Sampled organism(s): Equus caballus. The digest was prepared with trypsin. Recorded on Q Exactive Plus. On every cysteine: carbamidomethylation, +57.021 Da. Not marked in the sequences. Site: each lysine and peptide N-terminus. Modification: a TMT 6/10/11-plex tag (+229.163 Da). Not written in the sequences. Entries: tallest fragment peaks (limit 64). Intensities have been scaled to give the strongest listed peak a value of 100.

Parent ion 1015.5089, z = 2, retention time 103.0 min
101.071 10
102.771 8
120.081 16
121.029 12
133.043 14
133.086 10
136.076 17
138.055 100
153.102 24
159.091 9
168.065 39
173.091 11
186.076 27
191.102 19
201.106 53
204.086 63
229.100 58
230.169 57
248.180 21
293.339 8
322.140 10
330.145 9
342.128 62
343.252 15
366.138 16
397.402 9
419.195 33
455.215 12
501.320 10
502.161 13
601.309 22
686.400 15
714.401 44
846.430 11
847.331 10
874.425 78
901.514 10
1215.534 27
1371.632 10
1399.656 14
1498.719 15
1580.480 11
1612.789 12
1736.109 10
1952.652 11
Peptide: EQNICPEDLAVIPMTA - 0.99
PTMs: only the fixed ones
Elemental formula: C84[13C]4H145N20[15N]O29S2
Calculated mass: 2029.0063 Da
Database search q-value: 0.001
Source protein: Prolactin-inducible protein homolog (PIP, F6V6R7)
Protein's organism: Equus caballus
Residues whose order the peaks leave open: E1-N3, P6-D8, L9-A10, T15-A16
Peak annotations: immonium Q = 101.071, immonium C(cam) = 133.043, y2-H2O = 173.091, y2 = 191.102, tag ion = 230.169, y3 = 322.140, int. PMT = 330.145, int. PED = 342.128, y4 = 419.195, b3 = 601.309, a4 = 686.400, b4 = 714.401, a5 = 846.430, b5 = 874.425, b8 = 1215.534, b10 = 1399.656, b11 = 1498.719